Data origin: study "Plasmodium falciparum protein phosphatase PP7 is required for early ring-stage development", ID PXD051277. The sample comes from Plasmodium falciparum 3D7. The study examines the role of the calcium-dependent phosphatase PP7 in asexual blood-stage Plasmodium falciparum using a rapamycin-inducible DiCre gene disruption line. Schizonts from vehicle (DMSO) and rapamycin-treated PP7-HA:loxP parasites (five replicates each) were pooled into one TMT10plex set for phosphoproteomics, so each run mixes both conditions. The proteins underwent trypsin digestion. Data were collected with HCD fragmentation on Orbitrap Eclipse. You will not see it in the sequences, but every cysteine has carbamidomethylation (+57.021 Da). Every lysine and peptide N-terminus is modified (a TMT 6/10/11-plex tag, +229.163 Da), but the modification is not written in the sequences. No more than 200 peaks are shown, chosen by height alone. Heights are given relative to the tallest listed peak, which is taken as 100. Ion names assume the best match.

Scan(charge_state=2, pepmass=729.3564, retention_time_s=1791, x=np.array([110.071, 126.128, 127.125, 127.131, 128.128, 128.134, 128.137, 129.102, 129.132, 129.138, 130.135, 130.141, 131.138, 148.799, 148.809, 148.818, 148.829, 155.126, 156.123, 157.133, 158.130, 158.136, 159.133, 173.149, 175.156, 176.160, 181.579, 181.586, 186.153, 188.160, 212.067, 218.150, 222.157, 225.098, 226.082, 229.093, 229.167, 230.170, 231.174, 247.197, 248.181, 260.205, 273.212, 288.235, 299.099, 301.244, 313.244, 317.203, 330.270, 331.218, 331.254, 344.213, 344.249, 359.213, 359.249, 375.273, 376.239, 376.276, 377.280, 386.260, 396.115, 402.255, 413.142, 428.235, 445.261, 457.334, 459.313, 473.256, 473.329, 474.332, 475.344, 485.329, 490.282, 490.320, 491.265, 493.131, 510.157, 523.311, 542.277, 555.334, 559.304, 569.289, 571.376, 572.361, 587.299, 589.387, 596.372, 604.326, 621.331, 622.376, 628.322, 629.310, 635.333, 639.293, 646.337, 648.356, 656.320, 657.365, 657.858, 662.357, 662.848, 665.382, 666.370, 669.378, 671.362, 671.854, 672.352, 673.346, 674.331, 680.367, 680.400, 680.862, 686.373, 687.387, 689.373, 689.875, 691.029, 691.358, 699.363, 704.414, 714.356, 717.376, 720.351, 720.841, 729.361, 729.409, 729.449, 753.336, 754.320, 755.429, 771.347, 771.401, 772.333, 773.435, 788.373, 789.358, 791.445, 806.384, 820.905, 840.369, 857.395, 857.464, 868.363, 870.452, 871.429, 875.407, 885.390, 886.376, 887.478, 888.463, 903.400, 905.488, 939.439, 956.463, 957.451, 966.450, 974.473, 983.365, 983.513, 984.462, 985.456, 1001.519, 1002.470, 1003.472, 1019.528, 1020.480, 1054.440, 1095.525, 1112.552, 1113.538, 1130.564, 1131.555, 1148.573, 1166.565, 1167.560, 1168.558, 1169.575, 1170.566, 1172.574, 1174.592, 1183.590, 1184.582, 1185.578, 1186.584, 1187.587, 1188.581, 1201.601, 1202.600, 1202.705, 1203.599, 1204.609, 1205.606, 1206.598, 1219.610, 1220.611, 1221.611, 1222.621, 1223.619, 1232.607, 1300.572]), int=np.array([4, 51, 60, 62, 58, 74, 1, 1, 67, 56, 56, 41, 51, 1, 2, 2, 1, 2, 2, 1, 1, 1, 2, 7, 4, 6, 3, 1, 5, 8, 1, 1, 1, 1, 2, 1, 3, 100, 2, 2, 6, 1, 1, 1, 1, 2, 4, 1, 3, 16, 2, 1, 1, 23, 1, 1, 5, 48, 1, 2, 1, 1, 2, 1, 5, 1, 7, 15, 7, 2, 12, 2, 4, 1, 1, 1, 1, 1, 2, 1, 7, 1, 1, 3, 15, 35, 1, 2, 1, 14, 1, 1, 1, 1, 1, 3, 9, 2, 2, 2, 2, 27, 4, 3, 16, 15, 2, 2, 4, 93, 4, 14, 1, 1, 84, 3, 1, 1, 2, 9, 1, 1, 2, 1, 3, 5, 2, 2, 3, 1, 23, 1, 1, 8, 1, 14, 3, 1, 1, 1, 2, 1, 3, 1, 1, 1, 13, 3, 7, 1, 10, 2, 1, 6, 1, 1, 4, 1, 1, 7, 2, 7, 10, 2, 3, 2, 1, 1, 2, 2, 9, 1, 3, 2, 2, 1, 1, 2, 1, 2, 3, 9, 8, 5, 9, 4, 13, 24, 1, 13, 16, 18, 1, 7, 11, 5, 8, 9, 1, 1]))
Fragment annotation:
376.276 y1 +K
475.344 y2 +V
589.387 y3 +N
704.414 y4 +D
359.213 b1 +E
473.256 b2 +N
587.299 b3 +N
983.365 b6 +S[Phospho]DN
359.249 y1-17
457.334 y2-18
571.376 y3-18
572.361 y3-17
687.387 y4-17
773.435 y5-98
887.478 y6-98
1001.519 y7-98
569.289 b3-18
656.320 b4-98
771.347 b5-98
885.390 b6-98
984.462 b7-98
331.218 a1
445.261 a2
559.304 a3
680.367 precursor-98(2+)
720.351 precursor-18(2+)
720.841 precursor-17(2+)
729.361 precursor(2+)
230.170 tag ion
126.128 tag reporter
127.125 tag reporter
127.131 tag reporter
128.128 tag reporter
128.134 tag reporter
128.137 tag reporter
129.132 tag reporter
129.138 tag reporter
130.135 tag reporter
130.141 tag reporter
131.138 tag reporter
231.174 tag ion M+1
377.280 y1 M+1
Best match: ENNS[Phospho]DNVK 99%
Modifications: phosphorylation on S4 | Elemental formula: C51[13C]8H99N14[15N]2O24P | Theoretical neutral mass: 1456.6965 Da | Precursor error: +1.2 ppm | Intensity explained: 62% | Bond coverage: 7 of 7 | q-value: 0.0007 | Taxon: Plasmodium falciparum | Neutral mass: 1456.698 Da